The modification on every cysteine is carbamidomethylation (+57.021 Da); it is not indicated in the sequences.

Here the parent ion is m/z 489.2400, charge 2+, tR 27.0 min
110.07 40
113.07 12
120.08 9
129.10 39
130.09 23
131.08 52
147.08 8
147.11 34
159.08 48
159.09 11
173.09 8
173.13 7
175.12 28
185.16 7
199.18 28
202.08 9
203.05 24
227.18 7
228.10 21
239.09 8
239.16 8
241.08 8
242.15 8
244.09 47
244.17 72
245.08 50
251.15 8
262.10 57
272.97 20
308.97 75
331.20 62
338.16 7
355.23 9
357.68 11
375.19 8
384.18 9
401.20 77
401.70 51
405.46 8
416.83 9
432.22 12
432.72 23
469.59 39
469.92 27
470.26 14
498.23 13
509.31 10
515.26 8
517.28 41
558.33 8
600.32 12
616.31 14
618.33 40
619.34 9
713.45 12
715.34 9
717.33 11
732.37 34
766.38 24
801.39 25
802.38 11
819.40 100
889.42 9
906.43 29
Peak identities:
* 147.11 = y1+ +K
* 244.17 = y2+ +P
* 331.20 = y3+ +S
* 517.28 = y4+ +W
* 618.33 = y5+ +T
* 732.37 = y6+ +N
* 819.40 = y7+ +S
* 906.43 = y8+ +S
* 159.08 = b2+ +AS
* 129.10 = y1-H2O+
* 130.09 = y1-NH3+
* 715.34 = y6-NH3+
* 357.68 = y6-H2O++
* 801.39 = y7-H2O+
* 802.38 = y7-NH3+
* 401.20 = y7-H2O++
* 228.10 = b3-H2O+
* 131.08 = a2+
* 202.08 = int. SN
* 159.09 = imm(W)
First choice: ASSNTWSPK (confidence 99%)
Elemental formula: C42H64N12O15 | Precursor error: +4.1 ppm | Explained intensity: 48% | Cleavages seen: 8 of 8 | Protein's organism: Homo sapiens | Observed mass: 976.465 Da | Residues whose order the peaks leave open: none

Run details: Sample species: Homo sapiens. These are HCD spectra.